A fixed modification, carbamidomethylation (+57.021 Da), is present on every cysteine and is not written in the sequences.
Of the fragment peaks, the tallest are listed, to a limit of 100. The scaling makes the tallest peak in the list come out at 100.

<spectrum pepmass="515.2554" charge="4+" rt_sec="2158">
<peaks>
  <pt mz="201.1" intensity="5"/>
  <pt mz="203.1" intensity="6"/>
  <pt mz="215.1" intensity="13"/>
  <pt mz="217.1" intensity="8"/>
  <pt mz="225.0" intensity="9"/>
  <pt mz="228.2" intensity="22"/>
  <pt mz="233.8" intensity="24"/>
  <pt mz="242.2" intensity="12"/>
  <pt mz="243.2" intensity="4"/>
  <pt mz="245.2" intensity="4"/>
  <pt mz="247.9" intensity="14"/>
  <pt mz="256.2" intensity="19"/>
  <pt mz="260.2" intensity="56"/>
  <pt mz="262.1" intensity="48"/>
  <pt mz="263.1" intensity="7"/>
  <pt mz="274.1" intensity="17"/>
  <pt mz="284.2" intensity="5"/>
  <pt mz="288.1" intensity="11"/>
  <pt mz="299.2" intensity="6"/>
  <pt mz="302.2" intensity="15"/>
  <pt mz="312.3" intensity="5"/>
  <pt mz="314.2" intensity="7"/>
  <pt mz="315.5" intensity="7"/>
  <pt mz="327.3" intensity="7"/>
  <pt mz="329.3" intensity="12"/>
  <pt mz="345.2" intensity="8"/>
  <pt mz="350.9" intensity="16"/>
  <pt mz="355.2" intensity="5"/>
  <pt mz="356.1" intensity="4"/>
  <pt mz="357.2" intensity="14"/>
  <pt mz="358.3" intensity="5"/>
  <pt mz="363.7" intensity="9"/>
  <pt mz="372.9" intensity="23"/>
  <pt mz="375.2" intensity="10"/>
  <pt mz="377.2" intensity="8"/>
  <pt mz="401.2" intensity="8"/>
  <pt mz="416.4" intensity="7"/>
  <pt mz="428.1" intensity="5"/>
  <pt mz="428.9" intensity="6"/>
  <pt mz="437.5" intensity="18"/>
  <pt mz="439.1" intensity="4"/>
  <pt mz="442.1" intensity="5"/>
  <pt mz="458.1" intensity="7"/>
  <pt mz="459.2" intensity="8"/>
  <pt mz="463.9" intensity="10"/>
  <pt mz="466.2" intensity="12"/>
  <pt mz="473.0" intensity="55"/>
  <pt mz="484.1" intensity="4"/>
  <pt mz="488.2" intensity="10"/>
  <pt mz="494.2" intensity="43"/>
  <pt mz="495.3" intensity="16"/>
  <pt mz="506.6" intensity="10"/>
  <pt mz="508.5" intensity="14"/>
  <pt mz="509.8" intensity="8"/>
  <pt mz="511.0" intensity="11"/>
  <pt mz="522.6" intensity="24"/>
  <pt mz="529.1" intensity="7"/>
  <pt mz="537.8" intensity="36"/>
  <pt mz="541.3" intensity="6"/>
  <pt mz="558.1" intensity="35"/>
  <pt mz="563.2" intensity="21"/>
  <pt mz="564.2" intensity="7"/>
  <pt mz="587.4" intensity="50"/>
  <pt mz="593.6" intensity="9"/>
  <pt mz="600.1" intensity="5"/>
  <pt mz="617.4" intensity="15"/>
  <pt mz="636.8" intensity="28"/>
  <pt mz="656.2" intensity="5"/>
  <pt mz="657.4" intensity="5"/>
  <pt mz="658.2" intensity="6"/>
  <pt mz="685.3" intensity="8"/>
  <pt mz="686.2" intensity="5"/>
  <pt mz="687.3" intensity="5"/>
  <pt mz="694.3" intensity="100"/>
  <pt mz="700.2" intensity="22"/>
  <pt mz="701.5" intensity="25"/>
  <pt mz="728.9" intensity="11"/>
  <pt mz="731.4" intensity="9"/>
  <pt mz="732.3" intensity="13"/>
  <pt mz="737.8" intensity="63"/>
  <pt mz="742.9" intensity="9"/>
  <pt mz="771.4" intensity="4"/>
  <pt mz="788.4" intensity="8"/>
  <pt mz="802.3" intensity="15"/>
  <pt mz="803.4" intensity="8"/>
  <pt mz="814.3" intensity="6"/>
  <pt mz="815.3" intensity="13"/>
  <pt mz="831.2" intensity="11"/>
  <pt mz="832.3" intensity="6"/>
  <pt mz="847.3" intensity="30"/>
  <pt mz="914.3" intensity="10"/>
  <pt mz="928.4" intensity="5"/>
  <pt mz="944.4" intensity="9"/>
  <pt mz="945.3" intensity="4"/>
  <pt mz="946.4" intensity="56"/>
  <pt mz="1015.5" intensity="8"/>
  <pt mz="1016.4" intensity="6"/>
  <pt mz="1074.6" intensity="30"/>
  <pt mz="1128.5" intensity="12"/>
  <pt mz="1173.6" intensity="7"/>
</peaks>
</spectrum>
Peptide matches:
* RISHYSEAVALMHWDSR | very strong, 99%
Modifications: none; Share of listed intensity explained: 35%; Backbone bonds with an ion: 12 of 16; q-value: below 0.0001; From protein: Carboxypeptidase 1 (ypwA, P50848); Protein positions: 16-32; Organism: Bacillus subtilis; Order not shown by the fragments: R1-S3, A10-L11, S16-R17
Fragment annotation: b(8)(2+) 473.0, y(2) 262.1, b(4) 494.2, y(9)(2+) or b(10)(2+) 558.1, y(12)(2+) 701.5, b(9)(2+) or y(13)(3+) 522.6, b(6)(2+) 372.9, y(5) 700.2, y(4) 563.2, b(7)(2+) 437.5, y(5)(2+) 350.9, b(4) M+1 495.3, b(4)(2+) 247.9, y(8)(2+) 508.5, b(3) 357.2, a(2) 242.2, a(4) 466.2, b(5)(2+) or a(3) 329.3, y(6) 831.2, precursor-H2O(4+) 511.0, y(10)(2+) 593.6, y(7) or b(8) 944.4, y(8) 1015.5, y(3) 377.2, y(4) M+1 564.2, y(6)-NH3 814.3, y(6) M+1 832.3, y(8) M+1 1016.4, b(5) 657.4, b(3) M+1 358.3, y(2)-NH3 245.2

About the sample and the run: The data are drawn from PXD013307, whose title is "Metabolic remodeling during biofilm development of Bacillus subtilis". Species: Bacillus subtilis subsp. subtilis NCIB 3610 = ATCC 6051 = DSM 10. Sample details: strain: NCIB 3610; material: pellicle biofilm cells; time: 32 h. The peptides come from proteins digested with trypsin. Fragmentation | HCD. The fragment scans are low resolution (about ±0.5 m/z).